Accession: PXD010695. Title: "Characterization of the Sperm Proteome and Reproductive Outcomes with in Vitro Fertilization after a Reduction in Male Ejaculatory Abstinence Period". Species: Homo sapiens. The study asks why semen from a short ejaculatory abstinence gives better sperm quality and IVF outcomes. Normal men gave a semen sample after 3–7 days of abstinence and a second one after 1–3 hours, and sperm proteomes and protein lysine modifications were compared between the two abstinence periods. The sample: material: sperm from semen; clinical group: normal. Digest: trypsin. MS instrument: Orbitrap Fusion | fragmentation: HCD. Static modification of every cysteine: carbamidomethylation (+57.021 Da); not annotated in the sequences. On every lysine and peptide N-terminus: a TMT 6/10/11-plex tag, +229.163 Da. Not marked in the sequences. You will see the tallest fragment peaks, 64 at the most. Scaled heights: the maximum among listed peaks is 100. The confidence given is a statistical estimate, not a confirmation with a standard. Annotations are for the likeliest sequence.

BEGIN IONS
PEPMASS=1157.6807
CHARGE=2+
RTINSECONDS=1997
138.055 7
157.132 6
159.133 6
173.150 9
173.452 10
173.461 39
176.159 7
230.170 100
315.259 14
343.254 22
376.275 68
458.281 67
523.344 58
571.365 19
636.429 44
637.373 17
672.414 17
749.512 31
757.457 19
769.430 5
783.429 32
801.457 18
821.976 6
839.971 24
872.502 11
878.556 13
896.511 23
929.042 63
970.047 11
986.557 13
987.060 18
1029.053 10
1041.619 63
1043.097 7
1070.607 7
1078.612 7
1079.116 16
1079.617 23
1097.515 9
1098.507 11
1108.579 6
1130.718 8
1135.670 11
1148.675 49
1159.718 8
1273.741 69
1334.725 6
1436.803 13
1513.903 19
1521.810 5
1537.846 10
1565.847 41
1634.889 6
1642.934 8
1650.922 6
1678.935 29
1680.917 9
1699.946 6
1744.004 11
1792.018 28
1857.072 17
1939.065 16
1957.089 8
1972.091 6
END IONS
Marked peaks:
| m/z | ion |
|---|---|
| 376.275 | y1 |
| 523.344 | y2 |
| 636.429 | y3 |
| 749.512 | y4 |
| 878.556 | y5 |
| 1041.619 | y6 |
| 1513.903 | y8 |
| 757.457 | y8^2+ |
| 1642.934 | y9 |
| 821.976 | y9^2+ |
| 1744.004 | y10 |
| 872.502 | y10^2+ |
| 1857.072 | y11 |
| 929.042 | y11^2+ |
| 1972.091 | y12 |
| 986.557 | y12^2+ |
| 343.254 | b1 |
| 458.281 | b2 |
| 571.365 | b3 |
| 672.414 | b4 |
| 801.457 | b5 |
| 1273.741 | b7 |
| 637.373 | b7^2+ |
| 1436.803 | b8 |
| 1565.847 | b9 |
| 783.429 | b9^2+ |
| 1678.935 | b10 |
| 839.971 | b10^2+ |
| 1792.018 | b11 |
| 896.511 | b11^2+ |
| 970.047 | b12^2+ |
| 315.259 | a1 |
| 1537.846 | a9 |
| 1148.675 | precursor-18^2+ |
| 230.170 | whole tag |
| 987.060 | y12^2+ iso1 |
Proposed peptides:
#1 LDLTEKDYEILFK (99%)
Elemental formula: C100[13C]12H179N18[15N]3O30
Monoisotopic mass: 2313.3440 Da
Explained intensity: 80%
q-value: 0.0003
From protein: Gamma-glutamyl hydrolase (GGH, Q92820)
Taxon: Homo sapiens
Order not fixed by the main ion series: K6-D7